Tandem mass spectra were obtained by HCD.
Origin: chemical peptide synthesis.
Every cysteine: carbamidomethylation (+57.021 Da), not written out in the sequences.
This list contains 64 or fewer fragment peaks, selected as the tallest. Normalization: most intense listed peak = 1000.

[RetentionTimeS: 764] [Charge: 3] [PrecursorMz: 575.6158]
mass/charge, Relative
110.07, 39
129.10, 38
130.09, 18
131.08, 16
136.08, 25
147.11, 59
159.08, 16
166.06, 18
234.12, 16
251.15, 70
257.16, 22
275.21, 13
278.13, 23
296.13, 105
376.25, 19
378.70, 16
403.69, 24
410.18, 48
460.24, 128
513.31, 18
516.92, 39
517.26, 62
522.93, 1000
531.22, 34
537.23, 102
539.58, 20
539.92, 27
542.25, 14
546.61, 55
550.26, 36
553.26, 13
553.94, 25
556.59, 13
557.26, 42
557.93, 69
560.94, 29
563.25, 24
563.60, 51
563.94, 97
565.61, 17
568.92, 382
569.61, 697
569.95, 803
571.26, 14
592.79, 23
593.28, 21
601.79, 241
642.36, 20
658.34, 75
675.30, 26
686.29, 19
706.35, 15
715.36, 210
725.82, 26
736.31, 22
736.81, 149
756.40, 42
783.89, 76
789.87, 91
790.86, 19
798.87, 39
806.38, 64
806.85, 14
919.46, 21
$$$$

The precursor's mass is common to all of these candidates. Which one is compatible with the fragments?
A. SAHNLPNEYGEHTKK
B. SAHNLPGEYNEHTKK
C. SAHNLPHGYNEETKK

Answer: B

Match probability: 99%
What each peak is: imm H = 110.07, y1-H2O+ = 129.10, y1-NH3+ = 130.09, a2+ = 131.08, imm Y = 136.08, y1+ = 147.11, b2+ = 159.08, y4++ = 257.16, y2+ = 275.21, b3-H2O+ = 278.13, b3+ = 296.13, y3+ = 376.25, y6++ = 378.70, b8++ = 403.69, b4+ = 410.18, y7++ = 460.24, y4+ = 513.31, y13+++ = 522.93, b10++ = 542.25, y14+++ = 546.61, y9++ = 553.26, parent-H2O+++ = 569.61, parent-NH3+++ = 569.95, y10-H2O++ = 592.79, y10-NH3++ = 593.28, y10++ = 601.79, y5+ = 642.36, y11++ = 658.34, b12++ = 675.30, y12-H2O++ = 706.35, y12++ = 715.36, b13++ = 725.82, y6+ = 756.40, y13++ = 783.89, b14++ = 789.87, b8+ = 806.38, y7+ = 919.46